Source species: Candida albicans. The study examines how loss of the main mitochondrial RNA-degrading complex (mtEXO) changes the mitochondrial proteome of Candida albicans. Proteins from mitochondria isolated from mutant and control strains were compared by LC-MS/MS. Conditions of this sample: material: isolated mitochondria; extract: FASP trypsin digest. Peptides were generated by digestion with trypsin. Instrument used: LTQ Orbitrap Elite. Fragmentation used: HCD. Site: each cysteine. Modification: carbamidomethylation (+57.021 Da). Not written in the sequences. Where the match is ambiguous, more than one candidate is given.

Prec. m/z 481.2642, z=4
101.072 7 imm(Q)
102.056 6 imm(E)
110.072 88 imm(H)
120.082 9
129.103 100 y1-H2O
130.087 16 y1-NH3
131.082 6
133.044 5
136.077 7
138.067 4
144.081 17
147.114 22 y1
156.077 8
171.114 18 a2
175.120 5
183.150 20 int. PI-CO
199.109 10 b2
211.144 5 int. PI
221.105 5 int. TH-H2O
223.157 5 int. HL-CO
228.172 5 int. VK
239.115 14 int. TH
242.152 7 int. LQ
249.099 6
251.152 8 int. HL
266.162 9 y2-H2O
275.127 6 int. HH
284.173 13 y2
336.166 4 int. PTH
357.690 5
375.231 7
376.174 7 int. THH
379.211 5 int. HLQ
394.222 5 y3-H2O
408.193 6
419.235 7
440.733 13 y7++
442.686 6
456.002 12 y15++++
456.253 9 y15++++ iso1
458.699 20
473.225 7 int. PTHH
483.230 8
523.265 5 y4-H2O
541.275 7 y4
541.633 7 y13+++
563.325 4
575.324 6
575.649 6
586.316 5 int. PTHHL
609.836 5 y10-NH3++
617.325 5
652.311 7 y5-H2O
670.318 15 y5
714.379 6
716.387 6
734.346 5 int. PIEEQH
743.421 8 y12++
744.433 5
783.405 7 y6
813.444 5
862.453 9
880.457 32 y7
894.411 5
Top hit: TPTHHLQVKPIEEQHK - 99%
Theoretical neutral mass: 1921.0170 Da | Organism: Candida albicans | Order not shown by the fragments: H5-K9, E13-Q14